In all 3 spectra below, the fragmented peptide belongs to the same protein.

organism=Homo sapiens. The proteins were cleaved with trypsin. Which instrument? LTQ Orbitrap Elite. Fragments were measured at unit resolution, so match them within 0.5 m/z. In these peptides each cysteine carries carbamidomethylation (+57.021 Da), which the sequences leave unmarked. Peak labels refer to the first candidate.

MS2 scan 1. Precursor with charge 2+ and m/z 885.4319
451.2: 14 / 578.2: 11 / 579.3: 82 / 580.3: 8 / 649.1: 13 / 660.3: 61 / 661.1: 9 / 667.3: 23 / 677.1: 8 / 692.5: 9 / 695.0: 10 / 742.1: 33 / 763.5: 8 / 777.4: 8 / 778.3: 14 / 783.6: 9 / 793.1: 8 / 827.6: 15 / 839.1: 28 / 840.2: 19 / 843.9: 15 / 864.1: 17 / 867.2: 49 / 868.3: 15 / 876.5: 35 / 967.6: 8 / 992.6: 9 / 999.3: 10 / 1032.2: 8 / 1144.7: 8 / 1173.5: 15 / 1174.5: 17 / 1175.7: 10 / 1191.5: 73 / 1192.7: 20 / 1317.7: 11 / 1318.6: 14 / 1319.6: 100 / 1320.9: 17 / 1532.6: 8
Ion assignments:
579.3 → y5+
692.5 → y6+
763.5 → y7+
992.6 → y9+
1319.6 → y12+
660.3 → y12++
742.1 → y13++
777.4 → y14++
451.2 → b4+
677.1 → b6+
778.3 → b7+
1191.5 → b11+
1532.6 → b14+
1173.5 → b11-H2O+
1174.5 → b11-NH3+
876.5 → precursor-H2O++
580.3 → y5+ 13C
1175.7 → b11-NH3+ 13C
1192.7 → b11+ 13C
Assignment: DTAYPETNDAIPMISK(+4)
Reliability: firm

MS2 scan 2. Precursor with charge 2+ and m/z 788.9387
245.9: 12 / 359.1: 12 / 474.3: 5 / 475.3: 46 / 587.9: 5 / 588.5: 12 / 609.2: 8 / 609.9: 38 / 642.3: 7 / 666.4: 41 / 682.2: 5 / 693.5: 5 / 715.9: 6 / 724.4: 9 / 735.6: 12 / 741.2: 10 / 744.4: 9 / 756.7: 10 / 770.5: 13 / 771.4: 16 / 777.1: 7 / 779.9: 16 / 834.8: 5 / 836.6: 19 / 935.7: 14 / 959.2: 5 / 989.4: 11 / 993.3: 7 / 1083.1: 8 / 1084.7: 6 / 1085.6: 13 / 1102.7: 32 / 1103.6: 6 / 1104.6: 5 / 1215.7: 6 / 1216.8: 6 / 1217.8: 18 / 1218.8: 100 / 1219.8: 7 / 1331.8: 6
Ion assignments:
475.3 → y4+
588.5 → y5+
735.6 → y6+
836.6 → y7+
935.7 → y8+
1218.8 → y11+
609.9 → y11++
1331.8 → y12+
666.4 → y12++
359.1 → b3+
642.3 → b6+
989.4 → b9+
1102.7 → b10+
724.4 → b7-NH3+
1084.7 → b10-H2O+
1085.6 → b10-NH3+
779.9 → precursor-H2O++
1219.8 → y11+ 13C
Assignment: MNLPGEVTFLPLNK(+4)
Reliability: firm

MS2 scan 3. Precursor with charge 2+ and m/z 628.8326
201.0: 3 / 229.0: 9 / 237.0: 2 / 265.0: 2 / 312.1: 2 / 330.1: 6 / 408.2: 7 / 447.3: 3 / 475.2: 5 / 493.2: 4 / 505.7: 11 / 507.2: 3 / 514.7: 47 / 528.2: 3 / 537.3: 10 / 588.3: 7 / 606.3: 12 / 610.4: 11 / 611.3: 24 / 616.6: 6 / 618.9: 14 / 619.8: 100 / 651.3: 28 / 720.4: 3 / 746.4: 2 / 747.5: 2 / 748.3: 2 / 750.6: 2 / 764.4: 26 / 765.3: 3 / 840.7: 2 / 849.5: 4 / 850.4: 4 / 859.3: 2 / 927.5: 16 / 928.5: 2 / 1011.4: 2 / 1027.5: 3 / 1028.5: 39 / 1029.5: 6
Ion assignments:
408.2 → y3+
537.3 → y4+
651.3 → y5+
764.4 → y6+
927.5 → y7+
1028.5 → y8+
514.7 → y8++
229.0 → b2+
330.1 → b3+
493.2 → b4+
606.3 → b5+
720.4 → b6+
849.5 → b7+
746.4 → y6-H2O+
1011.4 → y8-NH3+
505.7 → y8-H2O++
312.1 → b3-H2O+
475.2 → b4-H2O+
588.3 → b5-H2O+
201.0 → a2+
619.8 → precursor-H2O++
765.3 → y6+ 13C
928.5 → y7+ 13C
1029.5 → y8+ 13C
Assignment: VETYLNENLR(+6)
Reliability: firm

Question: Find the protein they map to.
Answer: Structural maintenance of chromosomes protein 3 (SMC3, Q9UQE7).

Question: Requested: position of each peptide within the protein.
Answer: MNLPGEVTFLPLNK (579-592), DTAYPETNDAIPMISK (597-612), VETYLNENLR (828-837).

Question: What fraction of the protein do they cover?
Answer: Sequence coverage: 40/1217 residues, 3%.